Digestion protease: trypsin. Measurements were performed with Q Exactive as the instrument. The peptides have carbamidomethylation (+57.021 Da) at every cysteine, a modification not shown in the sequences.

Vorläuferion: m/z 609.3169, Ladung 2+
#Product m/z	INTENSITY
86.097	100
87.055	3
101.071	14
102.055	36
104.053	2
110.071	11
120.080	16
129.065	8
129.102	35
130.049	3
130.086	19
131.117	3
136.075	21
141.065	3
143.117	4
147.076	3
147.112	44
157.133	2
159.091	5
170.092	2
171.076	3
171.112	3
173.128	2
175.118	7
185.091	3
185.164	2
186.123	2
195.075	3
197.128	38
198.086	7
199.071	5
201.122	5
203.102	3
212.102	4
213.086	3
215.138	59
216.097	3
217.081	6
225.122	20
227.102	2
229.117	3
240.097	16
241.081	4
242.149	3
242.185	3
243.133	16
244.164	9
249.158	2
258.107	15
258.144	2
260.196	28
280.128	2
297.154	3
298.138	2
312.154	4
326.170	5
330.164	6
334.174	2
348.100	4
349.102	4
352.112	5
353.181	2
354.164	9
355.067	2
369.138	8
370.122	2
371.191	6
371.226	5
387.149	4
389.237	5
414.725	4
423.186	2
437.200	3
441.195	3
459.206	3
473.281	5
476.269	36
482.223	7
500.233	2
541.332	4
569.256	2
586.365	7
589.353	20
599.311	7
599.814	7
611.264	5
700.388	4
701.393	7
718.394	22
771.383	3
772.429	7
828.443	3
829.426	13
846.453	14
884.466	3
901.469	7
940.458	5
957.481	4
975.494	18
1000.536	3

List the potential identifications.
{"ELEQEISELK": "confident"}

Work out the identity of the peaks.
86.10 [Imm-L/I] | 101.07 [Imm-Q] | 102.06 [a1+] | 129.10 [y1-H2O+] | 130.09 [y1-NH3+] | 147.11 [y1+] | 173.13 [IS-CO internal] | 199.07 [SE-H2O internal] | 201.12 [IS internal] | 215.14 [a2+] | 217.08 [SE internal] | 225.12 [b2-H2O+] | 240.10 [EQ-H2O internal] | 242.19 [y2-H2O+] | 243.13 [b2+] | 258.11 [EQ internal] | 260.20 [y2+] | 312.15 [EIS-H2O internal] | 330.16 [EIS internal] | 353.18 [LEQ-H2O internal] | 354.16 [b3-H2O+] | 369.14 [EQE-H2O internal] | 371.19 [LEQ internal] | 371.23 [y3-H2O+] | 387.15 [EQE internal] | 389.24 [y3+] | 414.73 [y7-H2O++] | 459.21 [EISE internal] | 476.27 [y4+] | 482.22 [b4-H2O+] | 500.23 [b4+] | 589.35 [y5+] | 611.26 [b5-H2O+] | 700.39 [y6-H2O+] | 718.39 [y6+] | 828.44 [y7-H2O+] | 829.43 [y7-NH3+] | 846.45 [y7+] | 957.48 [y8-H2O+] | 975.49 [y8+]

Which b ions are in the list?
b2 and b4.